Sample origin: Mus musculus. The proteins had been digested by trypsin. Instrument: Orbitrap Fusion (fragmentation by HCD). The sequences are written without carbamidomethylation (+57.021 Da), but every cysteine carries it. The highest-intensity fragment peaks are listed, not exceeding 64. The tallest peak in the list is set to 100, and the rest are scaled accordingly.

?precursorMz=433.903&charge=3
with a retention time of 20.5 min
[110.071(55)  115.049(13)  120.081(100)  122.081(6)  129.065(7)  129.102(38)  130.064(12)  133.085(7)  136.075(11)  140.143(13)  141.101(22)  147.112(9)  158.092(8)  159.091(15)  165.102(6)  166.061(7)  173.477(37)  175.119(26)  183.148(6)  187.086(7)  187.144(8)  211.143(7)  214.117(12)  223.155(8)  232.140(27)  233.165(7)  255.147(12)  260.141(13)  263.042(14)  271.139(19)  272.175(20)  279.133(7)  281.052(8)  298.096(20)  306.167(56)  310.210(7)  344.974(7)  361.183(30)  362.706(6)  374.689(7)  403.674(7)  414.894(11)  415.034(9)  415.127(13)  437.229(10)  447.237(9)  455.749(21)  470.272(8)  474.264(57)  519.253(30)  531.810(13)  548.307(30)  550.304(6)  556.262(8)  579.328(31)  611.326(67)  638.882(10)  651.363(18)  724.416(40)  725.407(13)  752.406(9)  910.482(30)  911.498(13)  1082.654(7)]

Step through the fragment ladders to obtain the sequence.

The 3+ precursor ion, m/z 433.903, has neutral mass 1298.687 Da.

y ladder, starting at 19.018 for water plus a proton, read from the C-terminus:
y1 175.119: +156.101 = R
y2 232.140: +57.021 = G
y3 361.183: +129.043 = E
y4 474.264: +113.081 = L/I
y5 611.326: +137.062 = H
y6 724.416: +113.090 = L/I
y7 910.482: +186.066 = W
What remains between the final y ion and the whole peptide (MH+)? 389.21 = unidentified residues

These singly charged ions give only part of the sequence: <gap 389.21>WLHLEGR. Each L may be isoleucine.

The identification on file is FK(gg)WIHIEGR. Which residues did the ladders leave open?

389.21 Da is FK(gg), whose residues add up to 389.206.
Peptide mass: 1298.688 Da (calculated).

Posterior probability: 99%
Peak labels: y1 at 175.12; y2 at 232.14; y3 at 361.18; y4 at 474.26; y5 at 611.33; y5(2+) at 306.17; y6 at 724.42; y6(2+) at 362.71; y7 at 910.48; y7(2+) at 455.75; y1-NH3 at 158.09; y7-NH3(2+) at 447.24; internal WIH at 437.23; immonium H at 110.07; immonium F at 120.08; immonium W at 159.09